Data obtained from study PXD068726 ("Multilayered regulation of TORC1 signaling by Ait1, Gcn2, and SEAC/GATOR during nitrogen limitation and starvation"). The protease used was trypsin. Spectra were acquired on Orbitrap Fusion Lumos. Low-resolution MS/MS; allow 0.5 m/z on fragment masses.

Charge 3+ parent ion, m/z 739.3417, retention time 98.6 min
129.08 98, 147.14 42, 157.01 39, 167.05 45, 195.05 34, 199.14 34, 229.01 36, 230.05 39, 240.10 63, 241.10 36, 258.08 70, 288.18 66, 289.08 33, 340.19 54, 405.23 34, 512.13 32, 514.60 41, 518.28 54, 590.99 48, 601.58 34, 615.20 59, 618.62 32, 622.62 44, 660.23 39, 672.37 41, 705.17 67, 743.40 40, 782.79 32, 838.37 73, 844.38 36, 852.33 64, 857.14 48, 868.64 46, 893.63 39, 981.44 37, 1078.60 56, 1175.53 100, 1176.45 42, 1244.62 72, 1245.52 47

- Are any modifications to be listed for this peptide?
  Yes (phosphorylation on S9).

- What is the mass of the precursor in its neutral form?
  Subtract 1.00728 from the m/z and multiply the result by 3: 2215.003 Da.

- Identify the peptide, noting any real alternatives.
  QEVFEKIPS(ph)PEFNSNNEK 99%

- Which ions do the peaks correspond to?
  129.08: y1-H2O
258.08: b2
705.17: y6
852.33: y7
1078.60: y9
857.14: y14^2 or b14^2
147.14: y1
743.40: b6-H2O or y13-H3PO4^2
230.05: a2
981.44: y8
618.62: b10^2